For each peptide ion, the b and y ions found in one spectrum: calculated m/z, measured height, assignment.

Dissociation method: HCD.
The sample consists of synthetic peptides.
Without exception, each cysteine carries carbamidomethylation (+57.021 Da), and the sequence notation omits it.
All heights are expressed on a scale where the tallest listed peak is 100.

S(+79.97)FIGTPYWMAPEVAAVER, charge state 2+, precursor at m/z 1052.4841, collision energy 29
pic 175.119 / 8 "y1" | pic 304.162 / 6 "y2" | pic 315.074 / 11 "b2" |
pic 403.230 / 4 "y3" | pic 428.158 / 22 "b3" | pic 474.267 / 6 "y4" |
pic 545.304 / 12 "y5" | pic 586.227 / 5 "b5" | pic 644.373 / 7 "y6" |
pic 759.874 / 17 "y13++" | pic 810.398 / 3 "y14++" | pic 870.468 / 100 "y8" |
pic 941.505 / 74 "y9" | pic 1072.546 / 61 "y10" | pic 1258.625 / 36 "y11" |
pic 1421.688 / 7 "y12" | pic 1518.741 / 62 "y13" | pic 1676.810 / 10 "y15"

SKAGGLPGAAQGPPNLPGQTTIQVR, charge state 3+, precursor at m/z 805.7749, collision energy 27
pic 175.119 / 2 "y1" | pic 216.134 / 3 "b2" | pic 274.187 / 2 "y2" |
pic 402.246 / 4 "y3" | pic 498.267 / 3 "b12++" | pic 500.283 / 46 "y9++" |
pic 514.298 / 24 "b6" | pic 546.793 / 3 "b13++" | pic 556.825 / 6 "y10++" |
pic 595.320 / 2 "b14++" | pic 611.351 / 3 "b7" | pic 616.378 / 5 "y5" |
pic 652.341 / 12 "b15++" | pic 662.373 / 2 "y12++" | pic 668.373 / 2 "b8" |
pic 708.883 / 27 "b16++" | pic 710.899 / 26 "y13++" | pic 717.425 / 9 "y6" |
pic 739.410 / 13 "b9" | pic 803.439 / 2 "y15++" | pic 810.447 / 5 "b10" |
pic 845.484 / 3 "y7" | pic 902.505 / 10 "y8" | pic 938.505 / 11 "b11" |
pic 951.513 / 19 "y19++" | pic 995.527 / 15 "b12" | pic 999.558 / 100 "y9" |
pic 1092.580 / 2 "b13" | pic 1112.642 / 4 "y10" | pic 1226.685 / 2 "y11" |
pic 1303.675 / 3 "b15" | pic 1323.738 / 8 "y12" | pic 1416.759 / 13 "b16" |
pic 1420.791 / 2 "y13" | pic 1477.812 / 2 "y14"

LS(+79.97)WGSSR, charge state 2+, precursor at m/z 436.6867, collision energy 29
pic 175.119 / 9 "y1" | pic 262.151 / 4 "y2" | pic 281.090 / 6 "b2" |
pic 296.646 / 2 "y5++" | pic 349.183 / 13 "y3" | pic 406.204 / 100 "y4" |
pic 592.284 / 42 "y5" | pic 759.282 / 9 "y6"